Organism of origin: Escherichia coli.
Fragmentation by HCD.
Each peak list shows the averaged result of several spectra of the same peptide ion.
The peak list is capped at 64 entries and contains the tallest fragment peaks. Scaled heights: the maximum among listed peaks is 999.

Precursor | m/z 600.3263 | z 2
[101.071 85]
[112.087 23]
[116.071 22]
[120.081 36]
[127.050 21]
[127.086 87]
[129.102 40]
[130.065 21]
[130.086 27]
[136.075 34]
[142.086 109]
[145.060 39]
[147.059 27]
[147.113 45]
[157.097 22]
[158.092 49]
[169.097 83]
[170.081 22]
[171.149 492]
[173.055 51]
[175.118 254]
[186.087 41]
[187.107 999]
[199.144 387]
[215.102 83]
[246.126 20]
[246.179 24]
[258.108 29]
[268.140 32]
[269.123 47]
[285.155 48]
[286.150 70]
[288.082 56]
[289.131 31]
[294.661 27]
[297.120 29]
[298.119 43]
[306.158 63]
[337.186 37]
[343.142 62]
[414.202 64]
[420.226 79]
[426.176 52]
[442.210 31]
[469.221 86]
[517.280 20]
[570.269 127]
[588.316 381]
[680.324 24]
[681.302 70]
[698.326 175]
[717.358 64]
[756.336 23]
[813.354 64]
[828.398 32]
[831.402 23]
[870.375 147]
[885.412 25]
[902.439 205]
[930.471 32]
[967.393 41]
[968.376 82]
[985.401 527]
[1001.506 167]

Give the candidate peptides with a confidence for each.
1) VVVGQEPACVK[+71.0371] 99%

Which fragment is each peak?
420.23	y3 +CVK[+71.0371]
588.32	y5 +PA
294.66	y5++
717.36	y6 +E
902.44	y8 +GQ
1001.51	y9 +V
199.14	b2 +VV
286.15	y5-NH3++
828.40	y7-NH3
414.20	y7-H2O++
885.41	y8-NH3
171.15	a2
285.16	int. VGQ
101.07	imm(Q)

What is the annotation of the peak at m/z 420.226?
m/z 420.226: y3, the last 3 residues (CVK), charge 1+.

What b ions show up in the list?
b2.